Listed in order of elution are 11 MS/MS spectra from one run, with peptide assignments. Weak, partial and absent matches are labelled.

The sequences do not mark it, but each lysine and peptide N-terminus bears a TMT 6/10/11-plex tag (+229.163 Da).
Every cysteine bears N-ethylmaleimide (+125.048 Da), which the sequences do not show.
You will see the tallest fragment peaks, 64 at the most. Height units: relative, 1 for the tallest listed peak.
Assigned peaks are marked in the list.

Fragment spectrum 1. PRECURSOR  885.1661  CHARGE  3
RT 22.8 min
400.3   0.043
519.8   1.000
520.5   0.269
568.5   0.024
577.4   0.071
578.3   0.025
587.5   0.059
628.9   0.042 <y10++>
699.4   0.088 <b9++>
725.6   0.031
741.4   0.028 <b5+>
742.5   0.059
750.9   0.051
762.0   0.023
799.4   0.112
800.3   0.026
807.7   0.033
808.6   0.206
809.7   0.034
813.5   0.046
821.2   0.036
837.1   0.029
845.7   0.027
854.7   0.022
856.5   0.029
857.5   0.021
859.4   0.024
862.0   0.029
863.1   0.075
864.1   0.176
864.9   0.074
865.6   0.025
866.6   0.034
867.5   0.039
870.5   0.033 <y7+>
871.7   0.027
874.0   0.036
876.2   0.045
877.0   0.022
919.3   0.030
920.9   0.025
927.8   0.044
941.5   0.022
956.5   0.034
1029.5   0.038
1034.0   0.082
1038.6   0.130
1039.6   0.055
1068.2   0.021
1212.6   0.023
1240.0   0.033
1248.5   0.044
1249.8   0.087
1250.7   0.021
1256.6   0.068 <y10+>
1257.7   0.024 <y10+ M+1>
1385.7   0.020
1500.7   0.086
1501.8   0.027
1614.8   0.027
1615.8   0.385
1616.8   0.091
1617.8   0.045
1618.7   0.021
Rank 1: PQTQGLAKDAWEIPRESLR
Match confidence: less likely
Lower-ranked matches: none found

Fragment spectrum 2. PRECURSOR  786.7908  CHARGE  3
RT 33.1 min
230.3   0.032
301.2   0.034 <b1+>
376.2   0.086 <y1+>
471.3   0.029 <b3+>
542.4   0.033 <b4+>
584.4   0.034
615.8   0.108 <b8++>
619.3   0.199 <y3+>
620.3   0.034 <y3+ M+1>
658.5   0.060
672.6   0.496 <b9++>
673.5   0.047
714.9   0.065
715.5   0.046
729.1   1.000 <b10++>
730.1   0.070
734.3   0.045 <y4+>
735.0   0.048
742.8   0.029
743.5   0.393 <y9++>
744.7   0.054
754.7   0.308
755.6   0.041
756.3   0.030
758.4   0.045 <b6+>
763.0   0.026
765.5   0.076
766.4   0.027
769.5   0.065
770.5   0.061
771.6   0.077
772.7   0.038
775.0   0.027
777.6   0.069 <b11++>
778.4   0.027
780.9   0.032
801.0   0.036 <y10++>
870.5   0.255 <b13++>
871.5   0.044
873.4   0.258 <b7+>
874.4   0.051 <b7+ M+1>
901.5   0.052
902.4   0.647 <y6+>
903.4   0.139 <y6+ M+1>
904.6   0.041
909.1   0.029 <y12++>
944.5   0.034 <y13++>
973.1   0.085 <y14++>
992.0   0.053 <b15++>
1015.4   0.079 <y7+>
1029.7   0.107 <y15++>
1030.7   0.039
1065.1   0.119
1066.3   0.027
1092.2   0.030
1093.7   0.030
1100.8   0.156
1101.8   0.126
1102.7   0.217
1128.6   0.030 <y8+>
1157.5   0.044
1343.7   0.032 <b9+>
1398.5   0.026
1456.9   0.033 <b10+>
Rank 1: AIGASEDKLIPADNEK
Match confidence: almost certain
Lower-ranked matches: none found
PTMs: only the fixed ones; Mass error: +4.0 ppm; Backbone bonds with an ion: 13 of 15; Protein: Dihydrolipoyllysine-residue acetyltransferase component of pyruvate dehydrogenase complex, mitochondrial (Dlat, Q8BMF4); Residues: 584-599

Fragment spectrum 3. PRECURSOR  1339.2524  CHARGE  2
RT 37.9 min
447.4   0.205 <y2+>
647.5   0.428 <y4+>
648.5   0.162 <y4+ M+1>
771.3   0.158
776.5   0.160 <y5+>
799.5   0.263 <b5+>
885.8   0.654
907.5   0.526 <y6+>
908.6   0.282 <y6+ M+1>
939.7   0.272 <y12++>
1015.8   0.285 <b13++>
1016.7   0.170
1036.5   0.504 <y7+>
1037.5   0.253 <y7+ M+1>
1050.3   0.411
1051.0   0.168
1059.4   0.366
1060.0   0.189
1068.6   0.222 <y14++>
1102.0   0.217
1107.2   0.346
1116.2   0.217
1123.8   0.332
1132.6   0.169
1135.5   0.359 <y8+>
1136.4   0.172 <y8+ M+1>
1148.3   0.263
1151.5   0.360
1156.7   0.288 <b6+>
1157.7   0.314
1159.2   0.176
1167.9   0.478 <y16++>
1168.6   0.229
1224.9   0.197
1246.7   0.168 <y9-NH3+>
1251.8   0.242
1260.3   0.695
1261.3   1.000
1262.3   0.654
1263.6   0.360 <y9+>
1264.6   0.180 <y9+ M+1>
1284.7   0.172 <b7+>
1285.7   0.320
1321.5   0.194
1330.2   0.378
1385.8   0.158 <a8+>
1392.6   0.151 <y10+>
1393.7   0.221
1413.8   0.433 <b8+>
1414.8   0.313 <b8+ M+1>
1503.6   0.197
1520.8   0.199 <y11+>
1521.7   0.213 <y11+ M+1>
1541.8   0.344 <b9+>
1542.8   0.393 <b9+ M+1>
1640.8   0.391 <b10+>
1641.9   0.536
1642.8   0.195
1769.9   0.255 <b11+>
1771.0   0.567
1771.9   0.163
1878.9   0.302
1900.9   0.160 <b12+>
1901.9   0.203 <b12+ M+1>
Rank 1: LAQQEKQEQVEMESLAK isolated at M+1
Match confidence: highly likely
Lower-ranked matches: none found
PTMs: only the fixed ones; Backbone bonds with an ion: 12 of 16; Protein: MICOS complex subunit Mic60 (Immt, Q8CAQ8); Residues: 205-221

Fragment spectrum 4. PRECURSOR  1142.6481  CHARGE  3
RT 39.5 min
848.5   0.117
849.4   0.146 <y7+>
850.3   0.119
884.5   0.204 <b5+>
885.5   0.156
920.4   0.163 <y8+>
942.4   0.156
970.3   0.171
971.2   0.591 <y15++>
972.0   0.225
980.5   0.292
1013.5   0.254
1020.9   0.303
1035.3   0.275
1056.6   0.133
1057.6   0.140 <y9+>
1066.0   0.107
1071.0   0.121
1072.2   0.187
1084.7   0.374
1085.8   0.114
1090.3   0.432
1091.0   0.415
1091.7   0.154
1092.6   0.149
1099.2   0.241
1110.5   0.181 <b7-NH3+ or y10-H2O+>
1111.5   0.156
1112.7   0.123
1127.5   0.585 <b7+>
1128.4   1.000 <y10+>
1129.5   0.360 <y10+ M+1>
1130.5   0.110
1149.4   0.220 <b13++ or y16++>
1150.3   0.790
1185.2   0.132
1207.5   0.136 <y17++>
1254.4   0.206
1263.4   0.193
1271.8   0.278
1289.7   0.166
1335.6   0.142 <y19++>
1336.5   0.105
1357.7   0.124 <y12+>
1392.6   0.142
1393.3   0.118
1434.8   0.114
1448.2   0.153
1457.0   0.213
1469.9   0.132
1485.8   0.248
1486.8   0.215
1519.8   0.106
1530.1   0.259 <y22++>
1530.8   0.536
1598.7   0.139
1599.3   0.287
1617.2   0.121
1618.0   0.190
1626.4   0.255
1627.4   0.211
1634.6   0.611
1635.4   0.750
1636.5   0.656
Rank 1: HFQLEQDKPKEQTAHAFVN[Deamidated]VLTR isolated at M+1
Match confidence: less likely
Lower-ranked matches: HFQLEQ[Deamidated]DKPKEQTAHAFVNVLTR isolated at M+1 [less likely]

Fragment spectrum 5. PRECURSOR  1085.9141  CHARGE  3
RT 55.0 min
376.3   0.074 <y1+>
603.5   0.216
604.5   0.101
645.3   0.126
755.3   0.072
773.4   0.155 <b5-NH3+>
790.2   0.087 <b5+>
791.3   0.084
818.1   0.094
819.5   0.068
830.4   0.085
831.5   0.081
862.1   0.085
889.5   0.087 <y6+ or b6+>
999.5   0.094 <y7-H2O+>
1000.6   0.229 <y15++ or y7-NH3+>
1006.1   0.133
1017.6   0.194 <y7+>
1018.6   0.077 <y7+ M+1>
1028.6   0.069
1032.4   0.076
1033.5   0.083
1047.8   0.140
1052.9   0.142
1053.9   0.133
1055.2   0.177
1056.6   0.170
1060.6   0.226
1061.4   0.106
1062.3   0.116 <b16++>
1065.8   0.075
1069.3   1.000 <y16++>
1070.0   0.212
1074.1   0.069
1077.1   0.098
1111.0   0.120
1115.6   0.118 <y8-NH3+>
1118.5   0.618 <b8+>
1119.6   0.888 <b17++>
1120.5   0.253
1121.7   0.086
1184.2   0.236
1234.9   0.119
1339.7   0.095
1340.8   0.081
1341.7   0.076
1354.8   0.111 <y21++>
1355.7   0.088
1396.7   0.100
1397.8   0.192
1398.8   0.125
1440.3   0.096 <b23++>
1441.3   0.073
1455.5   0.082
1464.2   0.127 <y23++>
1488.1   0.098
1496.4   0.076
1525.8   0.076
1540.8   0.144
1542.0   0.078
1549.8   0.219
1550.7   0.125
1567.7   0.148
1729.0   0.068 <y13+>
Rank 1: VFANEVNDHRDQIIELDQTGNQLK isolated at M+1
Match confidence: more likely than not
Lower-ranked matches: VFANEVNDHRDQ[Deamidated]IIELDQTGNQLK [less likely]; VFAN[Deamidated]EVNDHRDQIIELDQTGNQLK [less likely]; VFANEVN[Deamidated]DHRDQIIELDQTGNQLK [less likely]
Protein: Microtubule-actin cross-linking factor 1, isoforms 6/7 (Macf1, Q69ZZ9); Residues: 2404-2427

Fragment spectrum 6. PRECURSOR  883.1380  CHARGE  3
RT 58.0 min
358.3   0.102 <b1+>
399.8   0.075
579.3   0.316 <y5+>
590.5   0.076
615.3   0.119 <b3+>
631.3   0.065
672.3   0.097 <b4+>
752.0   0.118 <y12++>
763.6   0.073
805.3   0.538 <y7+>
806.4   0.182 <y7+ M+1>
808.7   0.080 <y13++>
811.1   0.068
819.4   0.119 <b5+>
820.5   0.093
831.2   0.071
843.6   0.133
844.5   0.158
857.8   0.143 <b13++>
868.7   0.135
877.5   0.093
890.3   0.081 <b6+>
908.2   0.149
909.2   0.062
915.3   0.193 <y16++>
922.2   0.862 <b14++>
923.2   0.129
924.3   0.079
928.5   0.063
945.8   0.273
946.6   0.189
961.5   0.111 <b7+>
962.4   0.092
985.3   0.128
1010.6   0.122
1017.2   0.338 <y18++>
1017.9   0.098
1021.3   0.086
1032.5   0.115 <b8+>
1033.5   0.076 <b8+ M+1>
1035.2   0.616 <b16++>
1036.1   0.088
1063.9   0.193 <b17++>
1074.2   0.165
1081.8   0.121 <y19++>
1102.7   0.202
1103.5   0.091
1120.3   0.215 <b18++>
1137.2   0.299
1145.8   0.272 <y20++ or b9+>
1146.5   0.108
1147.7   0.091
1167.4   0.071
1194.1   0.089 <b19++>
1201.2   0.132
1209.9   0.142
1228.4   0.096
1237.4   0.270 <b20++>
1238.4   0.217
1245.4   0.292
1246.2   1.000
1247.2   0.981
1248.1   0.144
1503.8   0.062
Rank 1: QQEGFAAALGD[Dehydrated]GKEPEGIFSR
Match confidence: more likely than not
Lower-ranked matches: QQEGFAAALGDGKE[Dehydrated]PEGIFSR [less likely]
The peaks do not settle the modification site.
Protein: Large ribosomal subunit protein bL20m (Mrpl20, Q9CQL4); Residues: 124-144

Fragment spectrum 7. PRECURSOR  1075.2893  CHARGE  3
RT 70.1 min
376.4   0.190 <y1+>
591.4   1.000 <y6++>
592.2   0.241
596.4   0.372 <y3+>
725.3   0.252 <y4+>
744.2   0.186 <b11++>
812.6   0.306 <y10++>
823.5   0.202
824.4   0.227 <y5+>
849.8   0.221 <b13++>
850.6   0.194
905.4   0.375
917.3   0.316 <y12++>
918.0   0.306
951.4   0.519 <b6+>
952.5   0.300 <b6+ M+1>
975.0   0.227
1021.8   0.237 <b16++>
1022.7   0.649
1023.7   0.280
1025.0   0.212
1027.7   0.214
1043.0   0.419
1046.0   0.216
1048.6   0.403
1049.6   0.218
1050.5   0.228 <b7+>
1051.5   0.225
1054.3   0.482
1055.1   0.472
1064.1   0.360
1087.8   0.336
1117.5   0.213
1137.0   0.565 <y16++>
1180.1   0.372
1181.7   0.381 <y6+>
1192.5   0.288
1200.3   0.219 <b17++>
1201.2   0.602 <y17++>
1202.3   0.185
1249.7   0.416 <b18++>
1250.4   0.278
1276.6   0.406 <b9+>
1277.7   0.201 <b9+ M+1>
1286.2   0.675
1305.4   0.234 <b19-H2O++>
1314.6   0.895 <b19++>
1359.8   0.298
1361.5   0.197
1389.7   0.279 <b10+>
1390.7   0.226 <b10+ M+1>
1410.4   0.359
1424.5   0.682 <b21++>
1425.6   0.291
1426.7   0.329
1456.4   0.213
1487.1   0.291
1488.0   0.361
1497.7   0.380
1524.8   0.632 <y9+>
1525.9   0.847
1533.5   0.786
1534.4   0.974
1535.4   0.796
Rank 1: GHRIEEVPELPLVVEDKVEGYK isolated at M+1
Match confidence: almost certain
Lower-ranked matches: none found
PTMs: only the fixed ones; Backbone bonds with an ion: 13 of 21; Protein: Large ribosomal subunit protein uL4 (Rpl4, Q9D8E6); Residues: 141-162

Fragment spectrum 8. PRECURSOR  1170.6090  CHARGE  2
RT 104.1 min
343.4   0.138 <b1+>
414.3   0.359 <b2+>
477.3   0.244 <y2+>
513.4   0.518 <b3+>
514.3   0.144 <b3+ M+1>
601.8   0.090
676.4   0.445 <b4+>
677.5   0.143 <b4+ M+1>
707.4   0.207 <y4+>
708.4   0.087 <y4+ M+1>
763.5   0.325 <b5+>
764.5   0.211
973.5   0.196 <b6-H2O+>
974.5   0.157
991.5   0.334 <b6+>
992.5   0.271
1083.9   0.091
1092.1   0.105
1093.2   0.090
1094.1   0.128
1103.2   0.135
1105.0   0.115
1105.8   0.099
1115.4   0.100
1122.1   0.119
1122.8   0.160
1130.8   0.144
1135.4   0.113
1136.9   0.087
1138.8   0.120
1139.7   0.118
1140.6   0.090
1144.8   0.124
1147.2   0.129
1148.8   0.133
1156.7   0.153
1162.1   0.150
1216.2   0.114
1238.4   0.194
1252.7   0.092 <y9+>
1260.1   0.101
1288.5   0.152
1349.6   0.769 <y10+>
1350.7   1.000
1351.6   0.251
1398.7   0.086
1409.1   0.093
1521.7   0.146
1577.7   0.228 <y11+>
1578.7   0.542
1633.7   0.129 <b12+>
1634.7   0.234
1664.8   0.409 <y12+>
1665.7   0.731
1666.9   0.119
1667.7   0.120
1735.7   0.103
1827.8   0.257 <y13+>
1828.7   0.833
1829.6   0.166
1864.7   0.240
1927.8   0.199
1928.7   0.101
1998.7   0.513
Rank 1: IAVYSCPFD[Dehydrated]GMITETK
Match confidence: less likely
Lower-ranked matches: IAVYSCPFDGMITE[Dehydrated]TK [less likely]
The peaks do not settle the modification site.

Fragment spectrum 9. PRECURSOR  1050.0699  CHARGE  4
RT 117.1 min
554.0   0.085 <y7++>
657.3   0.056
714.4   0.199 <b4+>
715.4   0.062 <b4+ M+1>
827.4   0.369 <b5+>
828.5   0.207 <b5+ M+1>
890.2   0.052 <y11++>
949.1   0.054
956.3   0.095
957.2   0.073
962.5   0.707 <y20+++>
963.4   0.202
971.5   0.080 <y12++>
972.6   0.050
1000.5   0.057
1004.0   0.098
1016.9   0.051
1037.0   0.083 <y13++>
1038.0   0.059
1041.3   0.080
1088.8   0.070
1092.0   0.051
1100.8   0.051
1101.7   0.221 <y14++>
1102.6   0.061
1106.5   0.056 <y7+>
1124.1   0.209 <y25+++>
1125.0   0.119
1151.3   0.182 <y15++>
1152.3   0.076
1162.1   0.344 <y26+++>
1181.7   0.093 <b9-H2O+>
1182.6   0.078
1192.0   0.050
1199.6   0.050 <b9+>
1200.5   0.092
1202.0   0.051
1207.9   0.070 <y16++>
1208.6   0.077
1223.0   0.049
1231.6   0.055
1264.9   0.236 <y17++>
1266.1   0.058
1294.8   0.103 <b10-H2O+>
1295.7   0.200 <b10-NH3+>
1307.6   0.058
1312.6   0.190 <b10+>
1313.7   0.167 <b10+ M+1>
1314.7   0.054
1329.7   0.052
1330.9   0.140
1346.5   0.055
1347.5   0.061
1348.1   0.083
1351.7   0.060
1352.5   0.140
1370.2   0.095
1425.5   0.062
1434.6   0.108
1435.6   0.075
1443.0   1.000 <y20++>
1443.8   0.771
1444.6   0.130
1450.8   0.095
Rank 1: QIQDLPSTSLPQMNLVEMYSLKDEMNSLRK isolated at M+1
Match confidence: highly likely
Lower-ranked matches: QIQDLPSTSLPQMN[Deamidated]LVEMYSLKDEMNSLRK [less likely]
The extra dalton could be deamidation or an isotope peak.
PTMs: only the fixed ones; Backbone bonds with an ion: 12 of 29; Protein: Choline/ethanolamine kinase (Chkb, O55229); Residues: 198-227

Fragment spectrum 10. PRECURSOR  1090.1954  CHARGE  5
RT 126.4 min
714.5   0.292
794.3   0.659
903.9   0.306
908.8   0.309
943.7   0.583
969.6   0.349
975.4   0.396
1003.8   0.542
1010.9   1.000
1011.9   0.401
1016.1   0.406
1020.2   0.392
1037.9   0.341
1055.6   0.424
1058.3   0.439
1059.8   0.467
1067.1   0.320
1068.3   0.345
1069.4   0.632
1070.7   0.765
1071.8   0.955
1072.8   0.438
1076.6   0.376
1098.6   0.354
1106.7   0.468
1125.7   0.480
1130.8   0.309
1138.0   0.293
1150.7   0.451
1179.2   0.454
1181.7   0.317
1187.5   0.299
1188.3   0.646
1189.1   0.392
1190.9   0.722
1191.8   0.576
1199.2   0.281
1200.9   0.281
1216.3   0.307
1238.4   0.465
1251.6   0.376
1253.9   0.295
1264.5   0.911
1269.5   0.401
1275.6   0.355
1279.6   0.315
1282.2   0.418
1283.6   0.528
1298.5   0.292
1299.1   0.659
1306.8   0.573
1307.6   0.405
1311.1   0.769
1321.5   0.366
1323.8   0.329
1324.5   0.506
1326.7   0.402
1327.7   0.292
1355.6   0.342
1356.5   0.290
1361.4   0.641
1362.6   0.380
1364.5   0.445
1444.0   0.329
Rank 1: MFILDKVEGDTCSLNEFSITGSTYAPIGEVQKDDKPVK isolated at M+1
Match confidence: about even
Lower-ranked matches: none found

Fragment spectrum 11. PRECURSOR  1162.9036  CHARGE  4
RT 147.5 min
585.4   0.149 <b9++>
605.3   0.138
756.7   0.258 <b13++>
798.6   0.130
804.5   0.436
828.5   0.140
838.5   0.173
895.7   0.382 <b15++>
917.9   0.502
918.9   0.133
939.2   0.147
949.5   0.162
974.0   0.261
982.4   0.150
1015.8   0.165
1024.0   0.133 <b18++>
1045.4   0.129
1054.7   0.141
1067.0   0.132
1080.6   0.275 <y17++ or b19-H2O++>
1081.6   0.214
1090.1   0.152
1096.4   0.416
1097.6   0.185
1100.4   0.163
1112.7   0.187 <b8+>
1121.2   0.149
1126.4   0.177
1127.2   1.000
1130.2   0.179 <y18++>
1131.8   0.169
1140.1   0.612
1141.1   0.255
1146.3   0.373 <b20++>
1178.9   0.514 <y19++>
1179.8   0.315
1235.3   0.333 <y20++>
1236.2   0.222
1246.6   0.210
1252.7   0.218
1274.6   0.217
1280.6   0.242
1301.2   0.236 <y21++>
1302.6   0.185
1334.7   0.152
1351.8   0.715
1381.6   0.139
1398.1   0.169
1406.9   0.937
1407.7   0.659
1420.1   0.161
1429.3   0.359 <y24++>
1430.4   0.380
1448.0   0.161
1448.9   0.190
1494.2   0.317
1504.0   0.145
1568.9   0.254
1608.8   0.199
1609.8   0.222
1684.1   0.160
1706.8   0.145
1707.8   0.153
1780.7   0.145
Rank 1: KVAGAGAVGLGGDYDGVTMLPVGLEDVSKYPDLIAELLR isolated at M+2
Match confidence: highly likely
Lower-ranked matches: none found
PTMs: only the fixed ones; Backbone bonds with an ion: 8 of 38; Protein: Dipeptidase 1 (Dpep1, P31428); Residues: 292-330

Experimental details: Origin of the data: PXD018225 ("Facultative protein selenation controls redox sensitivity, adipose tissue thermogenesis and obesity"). The sample comes from Mus musculus. The sample was digested using trypsin. These are CID spectra acquired on LTQ Orbitrap Velos. Fragment m/z values are accurate only to about 0.5.